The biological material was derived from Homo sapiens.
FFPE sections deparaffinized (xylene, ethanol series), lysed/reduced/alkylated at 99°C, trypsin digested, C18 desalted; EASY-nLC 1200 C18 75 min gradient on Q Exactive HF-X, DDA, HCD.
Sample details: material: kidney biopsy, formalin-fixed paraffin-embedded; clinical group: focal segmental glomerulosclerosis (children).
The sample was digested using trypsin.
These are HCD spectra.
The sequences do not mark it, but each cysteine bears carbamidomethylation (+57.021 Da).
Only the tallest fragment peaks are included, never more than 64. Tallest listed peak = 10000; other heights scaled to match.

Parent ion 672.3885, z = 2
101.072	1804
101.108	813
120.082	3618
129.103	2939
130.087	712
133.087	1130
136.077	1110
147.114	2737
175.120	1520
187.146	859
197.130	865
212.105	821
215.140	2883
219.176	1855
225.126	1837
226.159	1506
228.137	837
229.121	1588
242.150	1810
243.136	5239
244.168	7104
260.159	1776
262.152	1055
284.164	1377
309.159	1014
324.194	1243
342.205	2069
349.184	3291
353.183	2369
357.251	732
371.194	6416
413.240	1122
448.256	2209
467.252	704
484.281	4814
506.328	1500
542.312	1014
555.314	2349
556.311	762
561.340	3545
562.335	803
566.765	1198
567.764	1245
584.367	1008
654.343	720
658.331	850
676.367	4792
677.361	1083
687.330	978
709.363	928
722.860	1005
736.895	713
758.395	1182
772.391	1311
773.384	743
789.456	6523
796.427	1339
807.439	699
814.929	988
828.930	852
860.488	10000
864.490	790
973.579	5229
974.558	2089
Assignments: 175.120 [y1], 262.152 [y2], 349.184 [y3], 448.256 [y4], 561.340 [y5], 676.367 [y6], 789.456 [y7], 860.488 [y8], 973.579 [y9], 243.136 [b2], 371.194 [b3], 484.281 [b4], 555.314 [b5], 542.312 [y10-H2O²⁺], 225.126 [b2-H2O], 353.183 [b3-H2O], 467.252 [b4-NH3], 215.140 [a2], 229.121 [int. LD], 242.150 [int. LQ], 342.205 [int. LDL], 413.240 [int. LALD], 101.072 [immonium Q]
Matches: {"(+27.99)-TLQLALDLVSSR": "probable"}
Molecular formula: C58H102N16O20; Theoretical neutral mass: 1342.7456 Da; Precursor error: +12.5 ppm; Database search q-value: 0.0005; From protein: Coatomer subunit beta (COPB1, P53618); Protein positions: 340-351; Taxon: Homo sapiens; Residues whose order the peaks leave open: T1-L2